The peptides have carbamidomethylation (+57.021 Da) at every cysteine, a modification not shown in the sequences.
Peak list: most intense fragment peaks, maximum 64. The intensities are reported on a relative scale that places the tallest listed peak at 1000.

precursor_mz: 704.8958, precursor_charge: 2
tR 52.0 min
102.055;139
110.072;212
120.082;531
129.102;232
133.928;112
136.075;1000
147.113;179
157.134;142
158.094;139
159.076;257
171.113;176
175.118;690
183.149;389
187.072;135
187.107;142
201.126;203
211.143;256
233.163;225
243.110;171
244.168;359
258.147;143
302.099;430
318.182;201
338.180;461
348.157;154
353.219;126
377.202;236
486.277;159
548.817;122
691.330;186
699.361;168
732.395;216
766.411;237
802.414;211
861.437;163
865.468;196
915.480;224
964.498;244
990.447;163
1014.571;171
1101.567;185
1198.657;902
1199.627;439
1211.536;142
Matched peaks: y1 = 175.118, y2 = 338.180, y6 = 802.414, y7 = 915.480, y8 = 1014.571, y10 = 1198.657, b2 = 211.143, y1-NH3 = 158.094, a2 = 183.149, imm Y = 136.075
Assignment: LPPSVLTTVYYR
Match confidence: 99%
Error: +0.6 ppm
Matched intensity: 38%
Measured neutral mass: 1407.777 Da
Residues whose order the peaks leave open: L1-P2, P3-S4, T7-Y10

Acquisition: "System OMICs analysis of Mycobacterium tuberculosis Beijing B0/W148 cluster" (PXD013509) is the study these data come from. The biological material was derived from Mycobacterium tuberculosis. Sample details: material: cells; medium: Middlebrook 7H9 with OADC; extract: whole-cell lysate, in-gel trypsin digest. The protease here was trypsin. Tandem mass spectra were obtained on Q Exactive.